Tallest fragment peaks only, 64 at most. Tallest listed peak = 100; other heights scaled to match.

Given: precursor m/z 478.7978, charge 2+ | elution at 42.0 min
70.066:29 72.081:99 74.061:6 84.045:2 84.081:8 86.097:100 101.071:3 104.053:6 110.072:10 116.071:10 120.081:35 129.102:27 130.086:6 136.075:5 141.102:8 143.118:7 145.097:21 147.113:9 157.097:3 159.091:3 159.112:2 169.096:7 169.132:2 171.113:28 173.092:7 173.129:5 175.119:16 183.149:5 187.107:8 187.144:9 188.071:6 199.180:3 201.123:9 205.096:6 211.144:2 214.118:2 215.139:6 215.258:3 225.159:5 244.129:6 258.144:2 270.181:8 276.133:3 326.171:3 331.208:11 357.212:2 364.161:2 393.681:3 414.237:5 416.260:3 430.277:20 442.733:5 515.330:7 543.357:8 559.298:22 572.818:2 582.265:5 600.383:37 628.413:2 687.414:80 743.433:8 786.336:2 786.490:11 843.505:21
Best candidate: LGVSGIVGVR (high)
Molecular formula: C42H77N13O12 | Theoretical neutral mass: 955.5815 Da | Precursor mass error: -0.4 ppm | Explained intensity: 63% | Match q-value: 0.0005 | Protein's organism: Frankia alni | Residues whose order the peaks leave open: G8-V9
Ions assigned:
70.066 29 unknown
72.081 99 immonium V
74.061 6 unknown
84.045 2 unknown
84.081 8 unknown
86.097 100 immonium L/I
101.071 3 unknown
104.053 6 unknown
110.072 10 unknown
116.071 10 unknown
120.081 35 unknown
129.102 27 int. GV-CO
130.086 6 unknown
136.075 5 unknown
141.102 8 unknown
143.118 7 a2
145.097 21 unknown
147.113 9 unknown
157.097 3 int. GV
159.091 3 unknown
159.112 2 int. VS-CO
169.096 7 int. VS-H2O
169.132 2 unknown
171.113 28 b2
173.092 7 unknown
173.129 5 unknown
175.119 16 y1
183.149 5 unknown
187.107 8 int. VS
187.144 9 unknown
188.071 6 unknown
199.180 3 unknown
201.123 9 unknown
205.096 6 unknown
211.144 2 unknown
214.118 2 unknown
215.139 6 unknown
215.258 3 unknown
225.159 5 unknown
244.129 6 int. GVS
258.144 2 int. SGI
270.181 8 b3
276.133 3 unknown
326.171 3 unknown
331.208 11 y3
357.212 2 b4
364.161 2 unknown
393.681 3 unknown
414.237 5 b5
416.260 3 unknown
430.277 20 y4
442.733 5 unknown
515.330 7 unknown
543.357 8 y5
559.298 22 unknown
572.818 2 unknown
582.265 5 unknown
600.383 37 y6
628.413 2 unknown
687.414 80 y7
743.433 8 unknown
786.336 2 unknown
786.490 11 y8
843.505 21 y9

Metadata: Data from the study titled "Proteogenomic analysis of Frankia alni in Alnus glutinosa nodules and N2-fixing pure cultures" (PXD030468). The biological material was derived from Frankia alni. Sample details: strain: ACN14a. Peptides were produced with trypsin as the protease. The instrument used was Q Exactive HF.